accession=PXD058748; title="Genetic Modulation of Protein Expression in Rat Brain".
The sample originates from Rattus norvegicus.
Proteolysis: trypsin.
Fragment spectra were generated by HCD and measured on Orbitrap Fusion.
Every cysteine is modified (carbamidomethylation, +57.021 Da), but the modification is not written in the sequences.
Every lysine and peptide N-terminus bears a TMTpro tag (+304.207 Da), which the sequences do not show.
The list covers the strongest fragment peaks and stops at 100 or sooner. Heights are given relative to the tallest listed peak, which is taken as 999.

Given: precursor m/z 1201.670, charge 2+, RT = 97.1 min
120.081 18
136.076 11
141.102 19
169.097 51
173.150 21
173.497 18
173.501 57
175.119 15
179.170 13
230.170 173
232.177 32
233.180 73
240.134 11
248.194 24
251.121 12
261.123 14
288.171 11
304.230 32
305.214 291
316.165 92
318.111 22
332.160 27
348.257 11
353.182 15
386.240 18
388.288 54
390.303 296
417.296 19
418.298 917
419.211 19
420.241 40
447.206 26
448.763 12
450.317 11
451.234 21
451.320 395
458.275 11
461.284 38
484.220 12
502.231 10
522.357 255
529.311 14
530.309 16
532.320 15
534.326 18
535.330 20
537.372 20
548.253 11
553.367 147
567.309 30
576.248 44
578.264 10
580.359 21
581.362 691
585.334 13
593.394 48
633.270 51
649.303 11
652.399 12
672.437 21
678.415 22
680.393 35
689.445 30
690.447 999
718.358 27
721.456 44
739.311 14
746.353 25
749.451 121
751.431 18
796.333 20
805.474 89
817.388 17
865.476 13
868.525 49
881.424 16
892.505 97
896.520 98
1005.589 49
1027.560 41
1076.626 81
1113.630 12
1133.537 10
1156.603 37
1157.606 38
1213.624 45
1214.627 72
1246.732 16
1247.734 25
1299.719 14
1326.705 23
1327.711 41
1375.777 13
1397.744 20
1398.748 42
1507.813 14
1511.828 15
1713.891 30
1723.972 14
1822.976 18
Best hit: LYPAFMEGIALSDPAAK (prob. 99%)
Modified residues: only the fixed ones | Molecular formula: C99[13C]14H178N20[15N]4O30S | Share of listed intensity explained: 79% | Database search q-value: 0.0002 | From protein: Active breakpoint cluster region-related protein (Abr, A0A0G2JTR4) | Residues: 737-753 | Neutral mass: 2401.325 Da
Annotation:
| m/z | ion |
|---|---|
| 451.320 | y_1 +K |
| 522.357 | y_2 +A |
| 593.394 | y_3 +A |
| 690.447 | y_4 +P |
| 805.474 | y_5 +D |
| 892.505 | y_6 +S |
| 1005.589 | y_7 +L |
| 1076.626 | y_8 +A |
| 1246.732 | y_10 +GI |
| 1375.777 | y_11 +E |
| 418.298 | b_1 +L |
| 581.362 | b_2 +Y |
| 678.415 | b_3 +P |
| 749.451 | b_4 +A |
| 896.520 | b_5 +F |
| 1027.560 | b_6 +M |
| 1156.603 | b_7 +E |
| 1213.624 | b_8 +G |
| 1326.705 | b_9 +I |
| 1397.744 | b_10 +A |
| 672.437 | y_4-H2O |
| 530.309 | y_8-NH3++ |
| 390.303 | a_1 |
| 553.367 | a_2 |
| 721.456 | a_4 |
| 868.525 | a_5 |
| 141.102 | int(PA-CO) |
| 169.097 | int(PA) |
| 240.134 | int(PAA) |
| 261.123 | int(YP) |
| 316.165 | int(PAF) |
| 318.111 | int(MEG) |
| 332.160 | int(YPA) |
| 447.206 | int(PAFM) |
| 576.248 | int(PAFME) |
| 633.270 | int(PAFMEG) |
| 120.081 | F immonium |
| 136.076 | Y immonium |
| 305.214 | whole tag |
| 1157.606 | b_7 M+1 |
| 1247.734 | y_10 M+1 |